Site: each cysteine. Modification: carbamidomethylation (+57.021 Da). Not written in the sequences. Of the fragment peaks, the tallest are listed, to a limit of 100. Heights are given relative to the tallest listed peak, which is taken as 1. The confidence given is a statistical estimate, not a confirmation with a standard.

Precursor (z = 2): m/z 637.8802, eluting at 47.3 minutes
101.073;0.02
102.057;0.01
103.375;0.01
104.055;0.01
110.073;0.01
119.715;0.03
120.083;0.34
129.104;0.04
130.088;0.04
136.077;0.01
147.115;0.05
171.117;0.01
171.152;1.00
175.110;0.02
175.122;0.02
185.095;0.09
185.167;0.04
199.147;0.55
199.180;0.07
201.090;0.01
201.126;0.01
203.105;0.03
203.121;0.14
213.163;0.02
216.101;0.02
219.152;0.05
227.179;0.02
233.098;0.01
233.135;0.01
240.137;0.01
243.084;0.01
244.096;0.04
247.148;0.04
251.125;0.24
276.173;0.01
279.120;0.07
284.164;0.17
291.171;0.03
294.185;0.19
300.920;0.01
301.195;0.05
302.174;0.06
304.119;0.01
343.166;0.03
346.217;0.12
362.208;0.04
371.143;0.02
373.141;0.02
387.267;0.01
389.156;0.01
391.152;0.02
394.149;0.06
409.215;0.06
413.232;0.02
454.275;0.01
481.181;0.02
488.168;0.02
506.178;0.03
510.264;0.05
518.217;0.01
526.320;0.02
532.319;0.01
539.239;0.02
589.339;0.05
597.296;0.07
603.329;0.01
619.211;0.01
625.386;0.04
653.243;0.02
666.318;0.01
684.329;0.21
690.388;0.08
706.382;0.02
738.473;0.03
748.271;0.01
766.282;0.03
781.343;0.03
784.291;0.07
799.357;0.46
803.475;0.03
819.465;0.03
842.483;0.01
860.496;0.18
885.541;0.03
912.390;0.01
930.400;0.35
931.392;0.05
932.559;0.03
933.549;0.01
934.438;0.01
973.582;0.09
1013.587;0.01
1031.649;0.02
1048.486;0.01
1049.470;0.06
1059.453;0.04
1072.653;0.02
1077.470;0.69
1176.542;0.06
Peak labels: 129.104 [y1-H2O], 130.088 [y1-NH3], 147.115 [y1], 175.110 [a2], 185.095 [b2-H2O], 203.105 [b2], 284.164 [b3-H2O], 291.171 [y3], 302.174 [b3], 362.208 [y4], 454.275 [b5-H2O], 532.319 [y6], 589.339 [y7], 690.388 [y8], 803.475 [y9], 842.483 [y10-H2O], 860.496 [y10], 973.582 [y11], 1072.653 [y12]
Putative peptide: TTVIGLTGGIASGK
Est. probability: 90%
Also possible: none
Modifications: none | Chemical formula: C55H99N15O19 | Monoisotopic mass: 1273.7242 Da | Precursor error: +17.0 ppm | Share of listed intensity explained: 15% | Cleavages seen: 10 of 13 | Protein: Dephospho-CoA kinase (coaE, A0A1D2K8R8) | Protein positions: 2-15 | Organism: Brochothrix thermosphacta | Observed mass: 1273.746 Da | Residues the ladder does not order: G9-I10, S12-G13
Likely also present: VVFMDSSTDFK/2 at m/z 638.31, with 199.147 [b2], 294.185 [y2], 346.217 [b3], 409.215 [y3], 510.264 [y4], 597.296 [y5], 684.329 [y6], 799.357 [y7], 930.400 [y8], 1077.470 [y9], 1176.542 [y10]

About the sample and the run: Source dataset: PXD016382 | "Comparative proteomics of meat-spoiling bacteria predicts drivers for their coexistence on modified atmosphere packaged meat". Conditions of this sample: material: bacterial cells; medium: meat simulation medium; time: exponential growth phase. The proteins underwent trypsin digestion. Instrument used: Q Exactive HF-X. Fragmentation used: HCD.